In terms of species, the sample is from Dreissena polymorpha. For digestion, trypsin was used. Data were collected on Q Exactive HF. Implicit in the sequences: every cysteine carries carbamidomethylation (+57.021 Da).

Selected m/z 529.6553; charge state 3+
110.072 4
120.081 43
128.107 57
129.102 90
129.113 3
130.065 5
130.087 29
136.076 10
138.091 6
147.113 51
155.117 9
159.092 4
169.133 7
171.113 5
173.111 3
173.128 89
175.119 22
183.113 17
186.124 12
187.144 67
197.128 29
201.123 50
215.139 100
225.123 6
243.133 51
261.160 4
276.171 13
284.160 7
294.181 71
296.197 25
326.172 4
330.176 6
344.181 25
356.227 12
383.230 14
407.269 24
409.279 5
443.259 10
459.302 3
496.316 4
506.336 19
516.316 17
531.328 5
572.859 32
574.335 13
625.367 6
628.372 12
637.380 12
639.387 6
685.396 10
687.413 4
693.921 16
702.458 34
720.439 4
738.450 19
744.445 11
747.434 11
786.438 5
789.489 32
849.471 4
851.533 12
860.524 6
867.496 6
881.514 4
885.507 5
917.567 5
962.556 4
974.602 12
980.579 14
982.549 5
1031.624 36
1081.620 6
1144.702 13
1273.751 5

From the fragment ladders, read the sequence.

Precursor (3+) at m/z 529.6553: neutral mass 1585.944 Da.

Reading the y ions from the C-terminus, with water plus a proton (19.018) as the start:
y1 147.113: +128.095 = K
y2 294.181: +147.068 = F
y3 407.269: +113.088 = L/I
y4 506.336: +99.067 = V
y6 702.458: +196.122 = a gap (could be P + V, in either order)
y7 789.489: +87.031 = S
y9 974.602: +185.113 = a gap (could be G + K, in either order)
y10 1031.624: +57.022 = G
y11 1144.702: +113.078 = L/I
y12 1273.751: +129.049 = E
Gap from the last y ion to MH+: 313.20 = residues not identified by this step

Series: b; read from: N-terminus; start: a proton (1.007):
b2 201.123: +200.116 = a gap (could be L/I + S, or T + V, in either order)
b? 885.507: +684.384 = residues not identified by this step
b? 982.549: +97.042 = P
b? 1081.620: +99.071 = V

Given the precursor mass, the b ion at 201.123 and the y ion at 1273.751 break bonds that are 113.08 apart: L/I

Combined: [200.116 Da]LELG[185.113 Da]SPVVLFK. These steps give only the mass of each gap. Each L may be isoleucine.

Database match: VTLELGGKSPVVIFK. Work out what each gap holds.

200.116: VT, 200.116 by calculation
185.113: GK, 185.116 by calculation
The peptide's calculated mass is 1585.944 Da.

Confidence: 99%
Fragment assignments: {"215.14": "TL internal", "129.10": "y1-H2O", "173.13": "a2", "294.18": "y2", "187.14": "TL-CO internal", "147.11": "y1", "243.13": "LE internal", "201.12": "b2", "120.08": "Imm-F", "1031.62": "y10", "702.46": "y6", "572.86": "y11++", "789.49": "y7", "197.13": "PV internal", "130.09": "y1-NH3", "344.18": "TLE internal", "296.20": "b3-H2O", "407.27": "y3", "506.34": "y4", "183.11": "b2-H2O", "516.32": "y10++", "693.92": "y13++", "383.23": "SPVV internal", "1144.70": "y11", "276.17": "y2-H2O", "186.12": "GK internal", "628.37": "y12-H2O++", "637.38": "y12++", "356.23": "LGGK internal", "974.60": "y9", "744.45": "y14++", "284.16": "SPV internal", "169.13": "PV-CO internal", "867.50": "b9-H2O", "225.12": "LE-H2O internal", "1081.62": "b11", "330.18": "GGKS internal", "1273.75": "y12", "409.28": "PVVI internal", "171.11": "LG internal", "885.51": "b9", "982.55": "b10", "326.17": "TLE-H2O internal", "261.16": "IF internal", "459.30": "y8++"}